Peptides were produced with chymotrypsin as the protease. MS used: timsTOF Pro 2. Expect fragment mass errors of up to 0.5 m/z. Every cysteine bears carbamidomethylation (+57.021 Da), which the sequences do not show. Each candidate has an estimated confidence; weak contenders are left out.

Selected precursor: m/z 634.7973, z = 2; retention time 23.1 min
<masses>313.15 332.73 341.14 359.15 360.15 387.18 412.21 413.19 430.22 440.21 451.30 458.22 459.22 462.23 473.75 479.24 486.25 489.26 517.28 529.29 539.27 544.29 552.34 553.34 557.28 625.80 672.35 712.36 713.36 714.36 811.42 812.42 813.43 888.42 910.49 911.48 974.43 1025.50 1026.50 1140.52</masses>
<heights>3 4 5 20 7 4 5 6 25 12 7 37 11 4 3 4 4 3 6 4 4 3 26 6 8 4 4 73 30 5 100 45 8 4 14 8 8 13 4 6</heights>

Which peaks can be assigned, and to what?
ion	m/z
y6	811.42
y5	712.36
y6 M+1	812.42
b5	458.22
y5 M+1	713.36
y4	552.34
a5	430.22
b4	359.15
y7	910.49
y8	1025.50
b5-H2O	440.21
b5 M+1	459.22
b6	557.28
y7 M+1	911.48
b9	974.43
y3	451.30
b4 M+1	360.15
y4 M+1	553.34
y9	1140.52
b4-H2O	341.14
a6	529.29
b6-H2O	539.27
parent-H2O++	625.80
y8 M+1	1026.50
b10++	544.29

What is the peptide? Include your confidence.
GADDVVCTRIY (confidence 0.99)

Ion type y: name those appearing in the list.
y3, y4, y5, y6, y7, y8 and y9.

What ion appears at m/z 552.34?
m/z 552.34 is due to y4, that is, the last 4 residues (TRIY), charge 1+.